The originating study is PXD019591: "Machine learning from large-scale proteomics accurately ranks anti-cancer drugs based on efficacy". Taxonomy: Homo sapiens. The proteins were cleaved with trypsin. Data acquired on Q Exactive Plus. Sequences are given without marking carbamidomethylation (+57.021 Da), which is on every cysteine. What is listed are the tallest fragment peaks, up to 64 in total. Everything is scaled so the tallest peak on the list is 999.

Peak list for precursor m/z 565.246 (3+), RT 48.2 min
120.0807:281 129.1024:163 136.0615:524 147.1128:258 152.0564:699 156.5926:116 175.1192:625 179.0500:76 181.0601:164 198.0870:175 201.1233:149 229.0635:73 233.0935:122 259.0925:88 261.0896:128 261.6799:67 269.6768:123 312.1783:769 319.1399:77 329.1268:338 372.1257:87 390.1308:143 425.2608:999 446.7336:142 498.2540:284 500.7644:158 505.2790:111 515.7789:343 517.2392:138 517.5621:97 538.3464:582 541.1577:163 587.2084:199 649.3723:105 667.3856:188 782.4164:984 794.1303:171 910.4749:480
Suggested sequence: S[+79.9663]QMEEVQDELIHR
Reliability: firm, 99%
Other contenders: none in contention
Mods: phosphorylation on S1
Elemental formula: C66H109N20O28PS
Explained intensity: 63%
Backbone bonds with an ion: 8 of 12
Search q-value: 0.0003
Protein match: Epidermal growth factor receptor kinase substrate 8 (EPS8, Q12929)
Protein positions: 685-697
Protein's organism: Homo sapiens
Order not fixed by the main ion series: S1-E5
Explained peaks: 156.5926 y2++, 175.1192 y1, 198.0870 b2-H3PO4, 233.0935 int(ME-CO), 259.0925 int(EE), 261.0896 int(ME), 269.6768 y4++, 312.1783 y2, 329.1268 b3-H3PO4, 372.1257 int(MEE-H2O), 390.1308 int(MEE), 425.2608 y3, 446.7336 y7-H2O++, 505.2790 y8++, 538.3464 y4, 587.2084 b5-H3PO4, 649.3723 y5-H2O, 667.3856 y5, 782.4164 y6, 910.4749 y7